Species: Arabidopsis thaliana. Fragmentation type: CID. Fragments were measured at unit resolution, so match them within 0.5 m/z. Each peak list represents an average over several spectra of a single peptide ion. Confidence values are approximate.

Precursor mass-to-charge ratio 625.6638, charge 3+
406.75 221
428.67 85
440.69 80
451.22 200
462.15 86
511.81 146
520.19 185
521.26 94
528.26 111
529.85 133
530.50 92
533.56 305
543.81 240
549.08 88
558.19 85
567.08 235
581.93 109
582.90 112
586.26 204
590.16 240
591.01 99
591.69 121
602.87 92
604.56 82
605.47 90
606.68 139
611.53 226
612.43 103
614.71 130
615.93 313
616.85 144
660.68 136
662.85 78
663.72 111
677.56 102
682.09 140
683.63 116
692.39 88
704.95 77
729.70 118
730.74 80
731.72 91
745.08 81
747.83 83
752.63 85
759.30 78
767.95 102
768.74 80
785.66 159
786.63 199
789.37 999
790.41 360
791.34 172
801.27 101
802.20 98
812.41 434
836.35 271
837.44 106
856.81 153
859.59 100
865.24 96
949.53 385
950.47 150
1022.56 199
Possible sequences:
* [+304.2054]-LMTGELHPTEGMVR (99%)
PTMs: an iTRAQ 8-plex tag on the N-terminus
Fragment assignments: 462.15 -> y4; 520.19 -> y9^2; 543.81 -> b7^2; 663.72 -> y12^2; 692.39 -> y6; 789.37 -> y7; 790.41 -> y7+i; 836.35 -> b5; 837.44 -> b5+i; 949.53 -> b6; 950.47 -> b6+i